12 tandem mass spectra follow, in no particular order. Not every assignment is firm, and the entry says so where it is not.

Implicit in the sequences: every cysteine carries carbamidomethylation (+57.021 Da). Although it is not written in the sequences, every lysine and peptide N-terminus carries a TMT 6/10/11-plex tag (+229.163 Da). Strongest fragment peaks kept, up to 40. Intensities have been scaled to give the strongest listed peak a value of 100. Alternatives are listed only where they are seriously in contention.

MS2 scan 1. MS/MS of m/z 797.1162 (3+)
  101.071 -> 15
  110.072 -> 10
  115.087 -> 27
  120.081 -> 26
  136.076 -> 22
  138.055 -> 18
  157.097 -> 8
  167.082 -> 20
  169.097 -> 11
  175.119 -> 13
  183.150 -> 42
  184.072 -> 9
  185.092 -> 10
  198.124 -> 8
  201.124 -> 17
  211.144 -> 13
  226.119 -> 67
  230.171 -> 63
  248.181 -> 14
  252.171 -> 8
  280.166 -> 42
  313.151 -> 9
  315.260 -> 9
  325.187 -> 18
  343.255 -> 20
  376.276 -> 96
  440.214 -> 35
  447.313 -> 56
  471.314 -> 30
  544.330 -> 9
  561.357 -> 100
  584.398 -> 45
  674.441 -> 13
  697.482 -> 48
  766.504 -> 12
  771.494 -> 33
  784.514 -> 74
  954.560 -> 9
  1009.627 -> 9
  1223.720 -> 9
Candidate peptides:
* LQLLSPQVDINS[Phospho]PINAK at M+1 (confident, 99%)
Peak assignments: 376.276 y1; 447.313 y2; 561.357 y3; 674.441 y4; 771.494 y5; 343.255 b1; 471.314 b2; 584.398 b3; 697.482 b4; 784.514 b5; 1009.627 b7; 1223.720 b9; 544.330 y3-NH3; 954.560 y7-H3PO4; 766.504 b5-H2O; 315.260 a1; 157.097 internal SP-CO; 167.082 internal SP-H2O; 183.150 internal PI-CO; 185.092 internal SP; 198.124 internal PQ-CO; 201.124 internal LS; 211.144 internal PI; 226.119 internal PQ; 313.151 internal SPQ; 325.187 internal PQV; 440.214 internal PQVD; 101.071 Imm-Q; 230.171 cleaved tag

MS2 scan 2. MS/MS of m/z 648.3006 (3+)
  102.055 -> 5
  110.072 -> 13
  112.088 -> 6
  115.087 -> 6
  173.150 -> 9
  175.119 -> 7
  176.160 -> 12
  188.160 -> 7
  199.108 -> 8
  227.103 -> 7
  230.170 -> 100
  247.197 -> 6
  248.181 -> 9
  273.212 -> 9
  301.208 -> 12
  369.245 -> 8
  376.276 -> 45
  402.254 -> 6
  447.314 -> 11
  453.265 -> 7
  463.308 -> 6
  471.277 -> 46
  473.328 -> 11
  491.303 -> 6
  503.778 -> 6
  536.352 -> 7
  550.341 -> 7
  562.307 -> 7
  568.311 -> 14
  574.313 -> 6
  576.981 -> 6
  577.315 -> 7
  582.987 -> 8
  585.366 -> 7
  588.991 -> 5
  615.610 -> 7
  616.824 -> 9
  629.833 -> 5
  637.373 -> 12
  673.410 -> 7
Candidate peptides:
* ATS[Phospho]PES[Phospho]TSRSSSK (possible, 45%)
* ATS[Phospho]PESTS[Phospho]RSSSK (unlikely, 25%)
* ATS[Phospho]PEST[Phospho]SRSSSK (unlikely, 15%)
Positional isomers that this scan does not fully resolve.
Peak assignments for the first candidate: 376.276 y1; 463.308 y2; 550.341 y3; 637.373 y4; 301.208 b1; 402.254 b2; 471.277 b3-H3PO4; 273.212 a1; 102.055 Imm-E; 112.088 Imm-R-NH3; 230.170 cleaved tag

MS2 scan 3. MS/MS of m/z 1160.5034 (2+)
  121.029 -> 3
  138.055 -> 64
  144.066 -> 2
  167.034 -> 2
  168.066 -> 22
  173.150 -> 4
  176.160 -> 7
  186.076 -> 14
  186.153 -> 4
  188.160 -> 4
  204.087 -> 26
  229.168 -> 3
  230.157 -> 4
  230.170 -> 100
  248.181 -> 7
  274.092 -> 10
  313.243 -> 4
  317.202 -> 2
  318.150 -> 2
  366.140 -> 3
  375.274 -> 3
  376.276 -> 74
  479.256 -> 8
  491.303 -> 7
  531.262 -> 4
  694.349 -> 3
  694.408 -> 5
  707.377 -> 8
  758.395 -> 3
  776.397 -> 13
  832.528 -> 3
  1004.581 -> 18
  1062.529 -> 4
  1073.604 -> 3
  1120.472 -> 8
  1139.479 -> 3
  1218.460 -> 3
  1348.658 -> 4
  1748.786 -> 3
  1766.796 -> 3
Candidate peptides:
* STGKGDS[Phospho]CDS[Phospho]SEDK (probable, 95%)
Peak assignments: 376.276 y1; 491.303 y2; 707.377 y4; 317.202 b1; 832.528 b4; 1004.581 b6; 776.397 y5-H3PO4; 1218.460 y8-H3PO4; 1073.604 b7-H3PO4; 1348.658 b9-H3PO4; 230.170 cleaved tag

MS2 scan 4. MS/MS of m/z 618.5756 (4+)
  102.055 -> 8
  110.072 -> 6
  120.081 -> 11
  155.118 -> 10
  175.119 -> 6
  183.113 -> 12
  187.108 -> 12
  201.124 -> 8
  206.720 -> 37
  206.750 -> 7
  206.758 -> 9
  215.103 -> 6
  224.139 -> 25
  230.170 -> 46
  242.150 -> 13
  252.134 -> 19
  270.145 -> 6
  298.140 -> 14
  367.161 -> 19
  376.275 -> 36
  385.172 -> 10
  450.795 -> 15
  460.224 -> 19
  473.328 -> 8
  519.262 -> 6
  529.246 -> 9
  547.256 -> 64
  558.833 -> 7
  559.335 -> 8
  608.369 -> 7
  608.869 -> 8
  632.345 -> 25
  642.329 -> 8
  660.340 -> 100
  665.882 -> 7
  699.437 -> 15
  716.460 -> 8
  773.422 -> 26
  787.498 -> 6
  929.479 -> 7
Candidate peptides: no reliable match

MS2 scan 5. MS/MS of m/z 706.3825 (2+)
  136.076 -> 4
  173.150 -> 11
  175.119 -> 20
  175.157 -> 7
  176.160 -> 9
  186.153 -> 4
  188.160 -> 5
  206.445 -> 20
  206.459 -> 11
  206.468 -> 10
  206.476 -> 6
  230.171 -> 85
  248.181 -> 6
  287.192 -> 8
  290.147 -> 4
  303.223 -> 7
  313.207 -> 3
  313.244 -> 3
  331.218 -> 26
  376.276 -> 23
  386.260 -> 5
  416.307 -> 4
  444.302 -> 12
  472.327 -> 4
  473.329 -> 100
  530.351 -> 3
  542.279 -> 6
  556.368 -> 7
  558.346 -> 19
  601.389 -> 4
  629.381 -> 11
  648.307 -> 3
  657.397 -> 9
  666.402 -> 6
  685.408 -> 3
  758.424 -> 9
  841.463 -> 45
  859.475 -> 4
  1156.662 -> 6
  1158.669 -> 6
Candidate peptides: no peptide assigned

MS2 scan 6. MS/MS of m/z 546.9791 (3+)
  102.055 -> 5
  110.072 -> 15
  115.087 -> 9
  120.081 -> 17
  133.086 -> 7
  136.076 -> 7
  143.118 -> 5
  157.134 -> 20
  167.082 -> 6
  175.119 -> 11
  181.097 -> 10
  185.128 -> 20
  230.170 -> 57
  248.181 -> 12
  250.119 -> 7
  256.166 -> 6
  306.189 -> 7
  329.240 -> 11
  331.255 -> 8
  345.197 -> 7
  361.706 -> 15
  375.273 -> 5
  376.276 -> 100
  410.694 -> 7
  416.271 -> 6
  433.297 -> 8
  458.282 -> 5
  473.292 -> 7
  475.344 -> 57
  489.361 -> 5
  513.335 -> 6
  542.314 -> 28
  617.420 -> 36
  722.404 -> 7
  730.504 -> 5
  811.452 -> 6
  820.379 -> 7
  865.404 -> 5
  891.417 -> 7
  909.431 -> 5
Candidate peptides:
* VSGS[Phospho]PTALAAVK (confident, 98%)
Peak assignments: 376.276 y1; 475.344 y2; 617.420 y4; 730.504 y5; 329.240 b1; 416.271 b2; 473.292 b3; 909.431 b7; 542.314 b4-H3PO4; 820.379 b6-H2O; 811.452 b7-H3PO4; 891.417 b7-H2O; 157.134 internal AL-CO; 185.128 internal AL; 256.166 internal ALA; 230.170 cleaved tag

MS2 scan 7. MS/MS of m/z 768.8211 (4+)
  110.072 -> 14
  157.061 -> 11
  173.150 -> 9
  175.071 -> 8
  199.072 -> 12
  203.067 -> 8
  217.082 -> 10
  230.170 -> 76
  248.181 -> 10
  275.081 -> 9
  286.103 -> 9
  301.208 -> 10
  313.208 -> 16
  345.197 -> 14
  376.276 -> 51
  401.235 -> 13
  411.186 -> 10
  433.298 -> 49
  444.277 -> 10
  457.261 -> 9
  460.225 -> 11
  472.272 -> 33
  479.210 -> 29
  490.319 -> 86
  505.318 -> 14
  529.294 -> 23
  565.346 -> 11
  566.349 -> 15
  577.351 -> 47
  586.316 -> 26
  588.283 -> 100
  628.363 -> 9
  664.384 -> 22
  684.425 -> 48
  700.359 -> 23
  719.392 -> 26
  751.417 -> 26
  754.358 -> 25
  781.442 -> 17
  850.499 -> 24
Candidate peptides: no confident match

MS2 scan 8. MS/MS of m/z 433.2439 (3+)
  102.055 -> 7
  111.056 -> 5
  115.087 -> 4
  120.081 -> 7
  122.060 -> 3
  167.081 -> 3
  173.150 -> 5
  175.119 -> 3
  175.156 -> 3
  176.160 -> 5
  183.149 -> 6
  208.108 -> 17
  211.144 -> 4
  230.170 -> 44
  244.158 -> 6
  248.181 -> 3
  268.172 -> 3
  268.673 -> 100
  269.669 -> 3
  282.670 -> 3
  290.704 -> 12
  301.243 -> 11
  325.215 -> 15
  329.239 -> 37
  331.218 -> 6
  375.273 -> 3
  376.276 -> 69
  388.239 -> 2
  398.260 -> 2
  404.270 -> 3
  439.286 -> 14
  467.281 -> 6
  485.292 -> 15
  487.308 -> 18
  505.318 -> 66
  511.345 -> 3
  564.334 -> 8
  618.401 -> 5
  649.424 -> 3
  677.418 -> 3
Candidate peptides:
* VSS[Phospho]PIEK (probable, 85%)
* VS[Phospho]SPIEK (unlikely, 15%)
Positional isomers that this scan does not fully resolve.
Peak assignments for the first candidate: 376.276 y1; 505.318 y2; 618.401 y3; 329.239 b1; 487.308 y2-H2O; 244.158 y2-H2O++; 398.260 b2-H2O; 485.292 b3-H3PO4; 301.243 a1; 183.149 internal PI-CO; 211.144 internal PI; 102.055 Imm-E; 230.170 cleaved tag

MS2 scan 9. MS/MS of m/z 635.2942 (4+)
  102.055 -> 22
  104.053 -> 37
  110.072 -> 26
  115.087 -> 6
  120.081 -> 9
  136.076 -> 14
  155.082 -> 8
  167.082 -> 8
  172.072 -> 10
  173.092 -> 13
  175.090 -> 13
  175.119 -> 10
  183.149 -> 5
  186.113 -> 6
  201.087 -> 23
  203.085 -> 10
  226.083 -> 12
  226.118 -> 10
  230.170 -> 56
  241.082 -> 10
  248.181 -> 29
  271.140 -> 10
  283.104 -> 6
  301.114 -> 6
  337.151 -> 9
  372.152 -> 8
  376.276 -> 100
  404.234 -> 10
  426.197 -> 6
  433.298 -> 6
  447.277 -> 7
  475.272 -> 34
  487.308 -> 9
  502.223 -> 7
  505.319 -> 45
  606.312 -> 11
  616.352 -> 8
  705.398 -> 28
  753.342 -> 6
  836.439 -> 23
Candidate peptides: no reliable match

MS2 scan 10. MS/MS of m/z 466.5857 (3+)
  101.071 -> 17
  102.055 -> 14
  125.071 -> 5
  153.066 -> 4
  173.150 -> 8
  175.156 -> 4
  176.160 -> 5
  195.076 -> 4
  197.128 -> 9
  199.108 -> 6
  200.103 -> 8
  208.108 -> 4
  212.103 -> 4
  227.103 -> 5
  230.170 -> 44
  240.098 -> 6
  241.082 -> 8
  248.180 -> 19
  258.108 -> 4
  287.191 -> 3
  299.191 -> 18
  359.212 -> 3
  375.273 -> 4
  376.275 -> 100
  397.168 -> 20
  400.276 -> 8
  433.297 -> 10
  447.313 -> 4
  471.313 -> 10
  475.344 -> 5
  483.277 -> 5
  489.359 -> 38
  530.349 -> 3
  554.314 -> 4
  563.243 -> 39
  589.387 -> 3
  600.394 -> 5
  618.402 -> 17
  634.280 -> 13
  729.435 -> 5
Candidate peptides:
* S[Phospho]PSAQELK (confident, 99%)
Peak assignments: 376.275 y1; 489.359 y2; 618.402 y3; 397.168 b1; 600.394 y3-H2O; 729.435 y4-NH3; 483.277 b3-H3PO4; 563.243 b3-H2O; 554.314 b4-H3PO4; 634.280 b4-H2O; 200.103 internal AQ; 240.098 internal QE-H2O; 258.108 internal QE; 101.071 Imm-Q; 102.055 Imm-E; 230.170 cleaved tag

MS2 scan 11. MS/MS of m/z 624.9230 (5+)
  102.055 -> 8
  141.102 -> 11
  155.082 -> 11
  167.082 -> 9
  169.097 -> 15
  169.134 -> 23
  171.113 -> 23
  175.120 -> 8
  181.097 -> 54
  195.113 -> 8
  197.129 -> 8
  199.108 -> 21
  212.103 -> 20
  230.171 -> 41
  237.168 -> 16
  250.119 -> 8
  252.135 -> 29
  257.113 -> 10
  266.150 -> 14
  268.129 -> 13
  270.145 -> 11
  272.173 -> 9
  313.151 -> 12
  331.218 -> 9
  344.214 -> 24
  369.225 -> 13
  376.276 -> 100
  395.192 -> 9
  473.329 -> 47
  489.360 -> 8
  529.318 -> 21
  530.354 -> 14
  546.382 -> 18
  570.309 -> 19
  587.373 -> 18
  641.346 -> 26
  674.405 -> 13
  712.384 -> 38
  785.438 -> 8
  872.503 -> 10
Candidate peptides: unassigned

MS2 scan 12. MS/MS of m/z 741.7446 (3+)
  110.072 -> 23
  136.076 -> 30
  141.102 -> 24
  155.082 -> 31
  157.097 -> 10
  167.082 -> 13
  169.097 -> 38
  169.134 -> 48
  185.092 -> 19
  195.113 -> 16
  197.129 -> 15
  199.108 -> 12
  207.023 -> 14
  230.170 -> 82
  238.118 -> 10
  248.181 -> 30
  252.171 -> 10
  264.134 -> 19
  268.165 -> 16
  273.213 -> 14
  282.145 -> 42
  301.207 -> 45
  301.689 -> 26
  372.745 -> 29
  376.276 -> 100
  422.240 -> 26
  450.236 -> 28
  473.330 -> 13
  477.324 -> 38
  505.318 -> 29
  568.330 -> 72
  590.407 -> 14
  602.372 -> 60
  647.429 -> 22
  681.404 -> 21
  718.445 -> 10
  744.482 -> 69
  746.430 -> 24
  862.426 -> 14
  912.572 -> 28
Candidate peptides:
* APST[Phospho]PVPPSPAPAPGLTK (likely, 70%)
* APS[Phospho]TPVPPSPAPAPGLTK (unlikely, 25%)
Positional isomers that this scan does not fully resolve.
Peak assignments for the first candidate: 376.276 y1; 477.324 y2; 590.407 y3; 647.429 y4; 744.482 y5; 372.745 y5++; 912.572 y7; 681.404 y12++; 301.207 b1; 862.426 b6; 568.330 b4-H3PO4; 273.213 a1; 264.134 internal PPS-H2O; 268.165 internal PGL; 282.145 internal PPS; 450.236 internal PPSPA; 230.170 cleaved tag

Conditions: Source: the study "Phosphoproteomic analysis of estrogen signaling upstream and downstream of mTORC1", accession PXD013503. The sample material stems from Homo sapiens. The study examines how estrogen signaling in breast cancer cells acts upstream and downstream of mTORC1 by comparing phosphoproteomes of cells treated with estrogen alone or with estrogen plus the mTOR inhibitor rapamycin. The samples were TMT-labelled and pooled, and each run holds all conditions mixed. Spectra from Q Exactive.